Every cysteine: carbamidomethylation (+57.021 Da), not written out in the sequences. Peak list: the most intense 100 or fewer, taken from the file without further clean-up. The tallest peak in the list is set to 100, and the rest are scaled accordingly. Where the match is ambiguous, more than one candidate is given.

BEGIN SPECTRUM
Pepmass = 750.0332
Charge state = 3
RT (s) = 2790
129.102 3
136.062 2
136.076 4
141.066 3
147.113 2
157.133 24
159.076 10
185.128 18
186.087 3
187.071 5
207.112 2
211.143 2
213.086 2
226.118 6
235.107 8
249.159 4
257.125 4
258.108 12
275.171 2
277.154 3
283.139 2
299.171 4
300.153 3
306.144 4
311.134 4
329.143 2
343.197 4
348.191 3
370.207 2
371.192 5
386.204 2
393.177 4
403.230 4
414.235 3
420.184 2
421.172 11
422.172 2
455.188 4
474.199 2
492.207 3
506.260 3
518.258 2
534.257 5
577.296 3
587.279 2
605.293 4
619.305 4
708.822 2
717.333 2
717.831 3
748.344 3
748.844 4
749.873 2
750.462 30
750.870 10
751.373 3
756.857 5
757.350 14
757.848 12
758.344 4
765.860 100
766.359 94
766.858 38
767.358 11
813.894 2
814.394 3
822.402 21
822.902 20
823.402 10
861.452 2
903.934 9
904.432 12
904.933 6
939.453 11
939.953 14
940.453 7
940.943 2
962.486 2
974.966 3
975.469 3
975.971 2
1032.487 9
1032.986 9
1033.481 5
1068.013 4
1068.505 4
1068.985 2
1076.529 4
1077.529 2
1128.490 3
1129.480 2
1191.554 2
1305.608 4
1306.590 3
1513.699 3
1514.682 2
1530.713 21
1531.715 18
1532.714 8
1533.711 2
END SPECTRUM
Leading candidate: LAN[+0.9840]AAYIPQNDNTNKTDQQK
Probability correct: 0.98
Formula: C94H150N28O36
Share of listed intensity explained: 85%
Bonds covered: 16 of 19
Precursor neutral mass: 2247.078 Da
Residues whose order the peaks leave open: L1-A2, T13-K15
Ion assignments: y1-H2O = 129.10, imm(Y) = 136.08, y1 = 147.11, a2 = 157.13, AN[+0.9840]-CO internal = 159.08, b2 = 185.13, AN[+0.9840] internal = 187.07, AY-CO internal = 207.11, IP internal = 211.14, PQ internal = 226.12, AY internal = 235.11, YI-CO internal = 249.16, QQ internal = 257.13, AN[+0.9840]A internal = 258.11, y2 = 275.17, YI internal = 277.15, b3 = 300.15, AAY internal = 306.14, AN[+0.9840]AA internal = 329.14, a4 = 343.20, AYI internal = 348.19, b4 = 371.19, y3-NH3 = 386.20, y3 = 403.23, N[+0.9840]AAY internal = 421.17, N[+0.9840]AAY internal iso1 = 422.17, PQND internal = 455.19, y4 = 518.26, a6 = 577.30, b6-H2O = 587.28, b6 = 605.29, y5 = 619.31, y12-NH3^2 = 708.82, y12^2 = 717.33, y12^2 iso1 = 717.83, y13-H2O^2 = 756.86, y13-NH3^2 = 757.35, y13-NH3^2 iso1 = 757.85, y13-NH3^2 iso2 = 758.34, y13^2 = 765.86, y13^2 iso1 = 766.36, y13^2 iso2 = 766.86, y13^2 iso3 = 767.36, y14-NH3^2 = 813.89, y14-NH3^2 iso1 = 814.39, y14^2 = 822.40, y14^2 iso1 = 822.90, y14^2 iso2 = 823.40, y15^2 = 903.93, y15^2 iso1 = 904.43, y15^2 iso2 = 904.93, y16^2 = 939.45, y16^2 iso1 = 939.95, y16^2 iso2 = 940.45, y8 = 962.49, y17^2 = 974.97, y17^2 iso1 = 975.47, y17^2 iso2 = 975.97, y18^2 = 1032.49, y18^2 iso1 = 1032.99, y18^2 iso2 = 1033.48, y9 = 1076.53, y9 iso1 = 1077.53, y10 = 1191.55, y11 = 1305.61, y13-NH3 = 1513.70, y13 = 1530.71, y13 iso1 = 1531.72, y13 iso2 = 1532.71, y13 iso3 = 1533.71

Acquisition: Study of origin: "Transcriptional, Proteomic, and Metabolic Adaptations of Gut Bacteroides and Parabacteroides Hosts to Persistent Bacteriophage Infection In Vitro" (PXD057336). Proteins were subjected to digestion with trypsin. Setup: Orbitrap Exploris 480, HCD.